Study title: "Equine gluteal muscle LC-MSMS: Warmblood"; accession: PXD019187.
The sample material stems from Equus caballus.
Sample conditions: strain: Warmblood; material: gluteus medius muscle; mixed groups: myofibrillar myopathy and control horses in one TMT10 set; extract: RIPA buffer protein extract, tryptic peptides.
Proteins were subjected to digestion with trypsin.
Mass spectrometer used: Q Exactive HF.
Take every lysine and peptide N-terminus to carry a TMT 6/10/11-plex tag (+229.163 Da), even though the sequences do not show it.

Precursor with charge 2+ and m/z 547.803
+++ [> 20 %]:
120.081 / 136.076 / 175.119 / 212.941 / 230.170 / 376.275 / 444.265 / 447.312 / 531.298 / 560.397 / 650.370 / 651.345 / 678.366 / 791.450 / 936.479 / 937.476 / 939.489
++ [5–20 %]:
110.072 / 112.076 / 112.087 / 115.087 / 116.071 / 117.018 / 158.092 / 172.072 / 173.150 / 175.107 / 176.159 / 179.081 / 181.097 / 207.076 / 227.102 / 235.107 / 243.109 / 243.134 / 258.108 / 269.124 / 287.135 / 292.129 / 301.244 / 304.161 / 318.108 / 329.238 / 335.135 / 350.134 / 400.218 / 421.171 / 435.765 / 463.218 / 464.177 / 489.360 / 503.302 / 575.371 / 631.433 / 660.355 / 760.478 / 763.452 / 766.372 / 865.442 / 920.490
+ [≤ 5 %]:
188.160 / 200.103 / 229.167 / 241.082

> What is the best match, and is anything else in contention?
VDSFLER
Certainty: 0.99
Other contenders: none found

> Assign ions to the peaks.
y1	175.119
y2	304.161
y5	651.345
y6	766.372
b1	329.238
b2	444.265
b3	531.298
b4	678.366
b5	791.450
b6	920.490
y1-NH3	158.092
y2-NH3	287.135
y3-NH3	400.218
b4-H2O	660.355
a1	301.244
a3	503.302
a4	650.370
a5	763.452
DSF internal	350.134
DSFL internal	463.218
immonium R-NH3	112.087
immonium F	120.081
whole tag	230.170

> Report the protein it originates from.
Voltage-dependent L-type calcium channel subunit alpha (CACNA1S, A0A9L0TDV1), residues 1649 to 1655.

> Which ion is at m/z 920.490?
Ion b6 is the peak at m/z 920.490: the first 6 residues (VDSFLE), charge 1+.

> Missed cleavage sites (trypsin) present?
Zero missed sites.

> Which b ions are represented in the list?
b1, b2, b3, b4, b5 and b6.